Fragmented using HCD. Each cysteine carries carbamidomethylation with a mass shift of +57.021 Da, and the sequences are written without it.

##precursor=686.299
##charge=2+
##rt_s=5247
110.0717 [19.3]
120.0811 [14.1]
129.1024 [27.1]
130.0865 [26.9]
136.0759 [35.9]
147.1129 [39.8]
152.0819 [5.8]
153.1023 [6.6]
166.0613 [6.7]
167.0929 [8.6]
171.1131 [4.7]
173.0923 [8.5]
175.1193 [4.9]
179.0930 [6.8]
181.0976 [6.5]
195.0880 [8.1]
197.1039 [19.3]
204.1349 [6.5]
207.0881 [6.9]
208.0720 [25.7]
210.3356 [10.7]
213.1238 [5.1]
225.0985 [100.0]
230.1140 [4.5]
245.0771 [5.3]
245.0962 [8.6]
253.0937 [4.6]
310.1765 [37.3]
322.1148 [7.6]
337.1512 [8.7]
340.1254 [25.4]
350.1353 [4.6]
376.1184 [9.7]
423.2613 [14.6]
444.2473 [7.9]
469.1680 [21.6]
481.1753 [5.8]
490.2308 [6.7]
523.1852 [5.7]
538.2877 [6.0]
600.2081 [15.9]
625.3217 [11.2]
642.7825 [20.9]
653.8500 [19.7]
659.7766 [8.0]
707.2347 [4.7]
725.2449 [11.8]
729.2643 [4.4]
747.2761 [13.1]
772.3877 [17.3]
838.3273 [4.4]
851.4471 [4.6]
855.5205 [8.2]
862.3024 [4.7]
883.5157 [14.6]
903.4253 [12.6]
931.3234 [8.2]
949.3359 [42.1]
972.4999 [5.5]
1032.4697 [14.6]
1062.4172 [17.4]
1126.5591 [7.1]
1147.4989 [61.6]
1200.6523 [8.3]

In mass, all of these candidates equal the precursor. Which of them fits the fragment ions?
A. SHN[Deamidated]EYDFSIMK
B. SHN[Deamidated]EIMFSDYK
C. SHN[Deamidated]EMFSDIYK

Chosen: C (SHN[Deamidated]EMFSDIYK). Matches among the b and y ions: 8 for A, 10 for B and 17 for C.

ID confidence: 99%
Matched peaks:
225.0985 b(2)
1147.4989 y(9)
949.3359 b(8)
147.1129 y(1)
310.1765 y(2)
136.0759 immonium Y
129.1024 y(1)-H2O
130.0865 y(1)-NH3
340.1254 b(3)
469.1680 b(4)
642.7825 y(10)++
110.0717 immonium H
197.1039 a(2)
1062.4172 b(9)
772.3877 y(6)
600.2081 b(5)
423.2613 y(3)
1032.4697 y(8)
120.0811 immonium F
747.2761 b(6)
903.4253 y(7)
625.3217 y(5)
376.1184 int N[Deamidated]EM
931.3234 b(8)-H2O
322.1148 b(3)-H2O
207.0881 b(2)-H2O
538.2877 y(4)
481.1753 int MFSD
523.1852 int N[Deamidated]EMF
245.0771 int N[Deamidated]E
253.0937 int HN[Deamidated]
350.1353 int FSD
729.2643 b(6)-H2O